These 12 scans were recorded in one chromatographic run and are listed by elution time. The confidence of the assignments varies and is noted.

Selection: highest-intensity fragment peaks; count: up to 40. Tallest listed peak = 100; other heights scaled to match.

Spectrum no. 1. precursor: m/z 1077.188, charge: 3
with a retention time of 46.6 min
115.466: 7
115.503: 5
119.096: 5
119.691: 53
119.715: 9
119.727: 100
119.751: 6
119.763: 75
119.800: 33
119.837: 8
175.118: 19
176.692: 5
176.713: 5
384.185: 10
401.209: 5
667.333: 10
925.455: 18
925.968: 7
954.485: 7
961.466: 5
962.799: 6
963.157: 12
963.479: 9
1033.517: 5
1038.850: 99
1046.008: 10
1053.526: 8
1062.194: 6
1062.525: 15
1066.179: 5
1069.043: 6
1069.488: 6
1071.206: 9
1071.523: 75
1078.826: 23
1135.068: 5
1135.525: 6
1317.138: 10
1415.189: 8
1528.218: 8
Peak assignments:
y1: 175.118
y3: 401.209
y8: 961.466
b11++: 667.333
b23++: 1317.138
b25++: 1415.189
b27++: 1528.218
y3-NH3: 384.185
prec-NH3+++: 1071.523
Candidate sequences:
  N[Deamidated]NNPRPVQQQRPAQPNANNENYSPVPER [very weak]
  NN[Deamidated]NPRPVQQQRPAQPNANNENYSPVPER [very weak]
  NNN[Deamidated]PRPVQQQRPAQPNANNENYSPVPER [very weak]
Observed mass: 3228.542 Da

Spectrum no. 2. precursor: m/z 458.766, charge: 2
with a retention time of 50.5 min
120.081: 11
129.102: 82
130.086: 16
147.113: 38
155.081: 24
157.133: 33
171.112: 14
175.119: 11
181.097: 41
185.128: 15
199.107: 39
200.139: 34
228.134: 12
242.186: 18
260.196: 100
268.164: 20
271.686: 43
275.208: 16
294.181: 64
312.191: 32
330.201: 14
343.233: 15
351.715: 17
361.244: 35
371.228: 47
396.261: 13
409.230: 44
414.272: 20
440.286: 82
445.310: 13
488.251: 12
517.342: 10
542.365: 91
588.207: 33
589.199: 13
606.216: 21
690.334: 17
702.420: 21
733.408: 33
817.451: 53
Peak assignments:
y1: 175.119
y4: 517.342
y7: 702.420
y7++: 351.715
y8: 817.451
y8++: 409.230
Candidate sequences:
  VDGGATLKR [moderate]
Observed mass: 915.517 Da

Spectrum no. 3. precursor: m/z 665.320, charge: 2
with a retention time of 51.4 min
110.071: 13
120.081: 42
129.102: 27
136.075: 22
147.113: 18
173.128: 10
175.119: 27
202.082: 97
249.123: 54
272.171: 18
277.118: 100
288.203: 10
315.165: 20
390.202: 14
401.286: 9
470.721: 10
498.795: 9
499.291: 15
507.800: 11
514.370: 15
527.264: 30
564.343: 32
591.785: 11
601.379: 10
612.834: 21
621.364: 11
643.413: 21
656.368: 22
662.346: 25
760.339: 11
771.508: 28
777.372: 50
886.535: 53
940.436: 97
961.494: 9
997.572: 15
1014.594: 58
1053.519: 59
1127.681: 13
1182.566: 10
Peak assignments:
y1: 147.113
y5: 662.346
y6: 777.372
y7: 940.436
y7++: 470.721
y8: 1053.519
y8++: 527.264
y9: 1182.566
y9++: 591.785
b2: 277.118
b3: 390.202
y1-H2O: 129.102
y6-NH3: 760.339
a2: 249.123
immonium F: 120.081
immonium Y: 136.075
Candidate sequences:
  FEIYDTEREK [very strong]
Observed mass: 1328.625 Da

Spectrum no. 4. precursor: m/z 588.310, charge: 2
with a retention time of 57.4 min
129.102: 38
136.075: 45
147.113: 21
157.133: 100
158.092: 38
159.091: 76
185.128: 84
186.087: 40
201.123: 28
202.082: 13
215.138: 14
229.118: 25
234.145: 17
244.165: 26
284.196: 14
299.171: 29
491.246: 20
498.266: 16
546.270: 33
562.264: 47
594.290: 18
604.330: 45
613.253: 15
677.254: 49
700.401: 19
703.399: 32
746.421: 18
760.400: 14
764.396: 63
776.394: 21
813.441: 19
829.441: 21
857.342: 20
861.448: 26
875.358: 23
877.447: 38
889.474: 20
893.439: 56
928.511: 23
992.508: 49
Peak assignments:
y1: 147.113
y6: 562.264
y8: 776.394
y9: 877.447
b2: 186.087
b3: 299.171
y1-H2O: 129.102
y6-CH4SO: 498.266
y9-CH4SO: 813.441
a2: 158.092
Candidate sequences:
  NALTTLPM[Oxidation]GGGK [weak]
Observed mass: 1174.605 Da

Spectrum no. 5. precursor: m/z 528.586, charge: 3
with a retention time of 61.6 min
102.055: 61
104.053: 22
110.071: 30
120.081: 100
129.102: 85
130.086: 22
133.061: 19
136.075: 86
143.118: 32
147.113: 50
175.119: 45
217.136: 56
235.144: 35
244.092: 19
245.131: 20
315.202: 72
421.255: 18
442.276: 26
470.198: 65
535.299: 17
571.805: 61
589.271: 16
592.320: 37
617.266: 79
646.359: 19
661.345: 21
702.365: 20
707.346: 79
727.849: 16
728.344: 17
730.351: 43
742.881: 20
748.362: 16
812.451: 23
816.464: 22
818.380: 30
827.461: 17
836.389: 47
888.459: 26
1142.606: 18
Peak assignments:
y1: 175.119
y3: 421.255
y4: 535.299
y5: 592.320
y6: 707.346
y7: 836.389
y12++: 727.849
b6: 748.362
y7-H2O: 818.380
b4-H2O: 470.198
b5-H2O: 617.266
b6-H2O: 730.351
a1: 102.055
immonium F: 120.081
y12++ iso1: 728.344
Candidate sequences:
  ESDRFLEN[Deamidated]GNFVR [very strong]
Observed mass: 1582.736 Da

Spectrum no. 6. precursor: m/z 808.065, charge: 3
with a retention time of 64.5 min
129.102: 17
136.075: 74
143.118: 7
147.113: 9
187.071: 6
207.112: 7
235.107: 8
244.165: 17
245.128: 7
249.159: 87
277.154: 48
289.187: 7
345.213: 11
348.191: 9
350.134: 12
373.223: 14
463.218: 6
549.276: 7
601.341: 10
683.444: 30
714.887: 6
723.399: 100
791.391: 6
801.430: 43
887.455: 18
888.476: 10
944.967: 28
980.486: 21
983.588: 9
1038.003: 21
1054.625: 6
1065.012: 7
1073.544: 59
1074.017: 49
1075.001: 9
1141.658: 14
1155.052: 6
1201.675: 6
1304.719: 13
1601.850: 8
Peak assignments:
y1: 147.113
y2: 244.165
y3: 345.213
y6: 683.444
y9: 983.588
y10: 1054.625
y11: 1141.658
y12: 1304.719
y15: 1601.850
y15++: 801.430
y17++: 887.455
y18++: 944.967
y19++: 980.486
y20++: 1038.003
y22++: 1155.052
b2: 277.154
b3: 348.191
b4: 463.218
y1-H2O: 129.102
y21-NH3++: 1065.012
a2: 249.159
int. AD: 187.071
int. YA-CO: 207.112
int. YA: 235.107
int. YAD: 350.134
immonium Y: 136.075
Candidate sequences:
  IYADAN[Deamidated]GDPAEYSASNVPLKTPK [very strong]
Observed mass: 2421.173 Da

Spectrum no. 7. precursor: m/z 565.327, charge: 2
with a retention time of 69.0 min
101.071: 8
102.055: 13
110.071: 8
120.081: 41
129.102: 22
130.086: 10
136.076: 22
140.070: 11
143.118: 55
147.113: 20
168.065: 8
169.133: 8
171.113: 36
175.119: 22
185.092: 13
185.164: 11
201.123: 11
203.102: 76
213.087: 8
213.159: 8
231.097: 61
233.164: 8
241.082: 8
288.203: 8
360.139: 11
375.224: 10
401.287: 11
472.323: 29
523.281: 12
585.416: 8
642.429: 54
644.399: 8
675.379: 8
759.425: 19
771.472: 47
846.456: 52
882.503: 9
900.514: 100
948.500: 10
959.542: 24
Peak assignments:
y1: 147.113
y3: 375.224
y6: 644.399
y7: 759.425
y8: 846.456
y9: 959.542
b2: 171.113
y1-H2O: 129.102
y1-NH3: 130.086
a2: 143.118
Candidate sequences:
  AVISN[Deamidated]GLVLDK [very strong]
Observed mass: 1128.639 Da

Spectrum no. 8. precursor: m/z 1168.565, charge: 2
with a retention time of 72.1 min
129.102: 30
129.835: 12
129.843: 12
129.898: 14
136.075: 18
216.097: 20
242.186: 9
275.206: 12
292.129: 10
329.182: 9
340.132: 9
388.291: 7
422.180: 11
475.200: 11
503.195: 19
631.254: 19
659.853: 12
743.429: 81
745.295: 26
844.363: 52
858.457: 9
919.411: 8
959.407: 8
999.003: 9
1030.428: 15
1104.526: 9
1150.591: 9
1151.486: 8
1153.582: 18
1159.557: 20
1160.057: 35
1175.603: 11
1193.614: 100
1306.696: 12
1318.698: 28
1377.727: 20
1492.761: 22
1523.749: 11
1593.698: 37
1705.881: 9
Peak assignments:
y2: 275.206
y3: 388.291
y6: 743.429
y7: 858.457
y10: 1193.614
y11: 1306.696
y12: 1377.727
y13: 1492.761
y15: 1705.881
y17++: 999.003
b3: 340.132
b4: 503.195
b5: 631.254
b6: 745.295
b7: 844.363
b9: 1030.428
b14: 1593.698
y1-H2O: 129.102
y10-H2O: 1175.603
a4: 475.200
prec-H2O++: 1159.557
prec-NH3++: 1160.057
int. IK: 242.186
int. YQ: 292.129
immonium Y: 136.075
Candidate sequences:
  C[Pyro-carbamidomethyl]PVYQNVDALPHTDPEEIKK [moderate]
Observed mass: 2335.115 Da

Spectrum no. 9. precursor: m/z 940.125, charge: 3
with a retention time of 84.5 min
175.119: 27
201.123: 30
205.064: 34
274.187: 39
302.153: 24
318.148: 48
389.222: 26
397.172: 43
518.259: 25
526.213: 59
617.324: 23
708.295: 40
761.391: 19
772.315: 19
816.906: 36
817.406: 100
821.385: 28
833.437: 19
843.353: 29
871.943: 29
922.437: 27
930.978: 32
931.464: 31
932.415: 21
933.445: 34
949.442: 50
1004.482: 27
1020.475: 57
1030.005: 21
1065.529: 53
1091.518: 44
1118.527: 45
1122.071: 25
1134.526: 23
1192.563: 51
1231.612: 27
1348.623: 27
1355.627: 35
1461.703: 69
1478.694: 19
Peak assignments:
y7: 833.437
y12: 1348.623
y13: 1461.703
y16++: 871.943
y19++: 1030.005
y20++: 1065.529
y21++: 1122.071
a2: 201.123
Candidate sequences:
  EVAM[Oxidation]QIAAMNPLAIDEDGVSEDVKQK as its M+1 isotope [strong]
Observed mass: 2817.353 Da (M+1 peak)

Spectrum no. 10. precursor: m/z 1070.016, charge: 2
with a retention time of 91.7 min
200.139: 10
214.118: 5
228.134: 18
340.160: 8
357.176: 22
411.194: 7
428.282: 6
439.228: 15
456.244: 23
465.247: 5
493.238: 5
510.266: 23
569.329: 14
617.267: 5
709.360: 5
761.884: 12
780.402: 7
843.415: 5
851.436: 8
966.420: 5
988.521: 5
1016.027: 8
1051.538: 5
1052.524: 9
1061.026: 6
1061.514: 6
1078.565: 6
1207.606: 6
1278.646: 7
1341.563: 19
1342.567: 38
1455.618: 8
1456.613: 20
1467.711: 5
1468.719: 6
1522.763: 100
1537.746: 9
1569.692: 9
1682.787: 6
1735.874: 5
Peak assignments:
y9: 966.420
y12: 1341.563
y13: 1455.618
b2: 228.134
b3: 357.176
b4: 456.244
b5: 569.329
a2: 200.139
y12 iso1: 1342.567
y13 iso1: 1456.613
Candidate sequences:
  NIEVLLNPYDVC[Carbamidomethyl]TTGEDGK as its M+2 isotope [moderate]
  NIEVLLN[Deamidated]PYDVC[Carbamidomethyl]TTGEDGK as its M+1 isotope [very weak]
Observed mass: 2138.017 Da (M+2 peak)

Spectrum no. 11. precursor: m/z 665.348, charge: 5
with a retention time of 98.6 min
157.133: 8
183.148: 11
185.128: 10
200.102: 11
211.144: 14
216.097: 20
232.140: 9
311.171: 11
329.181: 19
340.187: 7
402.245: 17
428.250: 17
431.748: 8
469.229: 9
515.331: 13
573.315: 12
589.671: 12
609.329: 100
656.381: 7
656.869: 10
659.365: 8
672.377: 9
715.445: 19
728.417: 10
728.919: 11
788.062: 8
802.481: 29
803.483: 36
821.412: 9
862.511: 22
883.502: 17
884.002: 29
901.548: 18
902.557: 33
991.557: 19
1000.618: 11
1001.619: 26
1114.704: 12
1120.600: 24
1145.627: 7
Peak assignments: -
Candidate sequences: unidentified
Observed mass: 3321.704 Da

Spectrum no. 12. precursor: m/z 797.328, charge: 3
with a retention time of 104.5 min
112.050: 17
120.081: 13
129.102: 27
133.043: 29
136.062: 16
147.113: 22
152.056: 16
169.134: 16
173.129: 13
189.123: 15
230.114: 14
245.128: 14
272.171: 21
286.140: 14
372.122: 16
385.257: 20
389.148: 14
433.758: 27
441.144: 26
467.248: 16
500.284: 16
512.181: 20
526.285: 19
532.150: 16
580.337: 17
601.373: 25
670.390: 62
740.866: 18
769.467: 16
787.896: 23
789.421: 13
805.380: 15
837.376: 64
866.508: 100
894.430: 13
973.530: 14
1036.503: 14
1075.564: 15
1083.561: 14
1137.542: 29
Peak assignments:
y2: 272.171
y3: 385.257
y4: 500.284
y6: 670.390
y7: 769.467
y8: 866.508
y8++: 433.758
y10: 1083.561
y15++: 837.376
b3: 372.122
b4: 532.150
y15-CH4SO++: 805.380
int. GID: 286.140
int. LDC[Carbamidomethyl]: 389.148
immonium C(cam): 133.043
Candidate sequences:
  C[Pyro-carbamidomethyl]LDC[Carbamidomethyl]ANPGC[Carbamidomethyl]M[Oxidation]EGC[Carbamidomethyl]PVGIDIPR [weak]
  C[Pyro-carbamidomethyl]LDC[Carbamidomethyl]ANP[Oxidation]GC[Carbamidomethyl]MEGC[Carbamidomethyl]PVGIDIPR [very weak]
Observed mass: 2388.962 Da

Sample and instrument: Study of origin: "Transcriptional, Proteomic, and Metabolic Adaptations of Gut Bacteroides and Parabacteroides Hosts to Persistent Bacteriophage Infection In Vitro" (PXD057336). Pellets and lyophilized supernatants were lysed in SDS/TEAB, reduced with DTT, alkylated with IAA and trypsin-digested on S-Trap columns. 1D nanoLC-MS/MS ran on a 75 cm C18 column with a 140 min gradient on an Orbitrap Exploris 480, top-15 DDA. The protein sample was treated with trypsin for digestion. Note that the data were acquired on Orbitrap Exploris 480 with HCD fragmentation.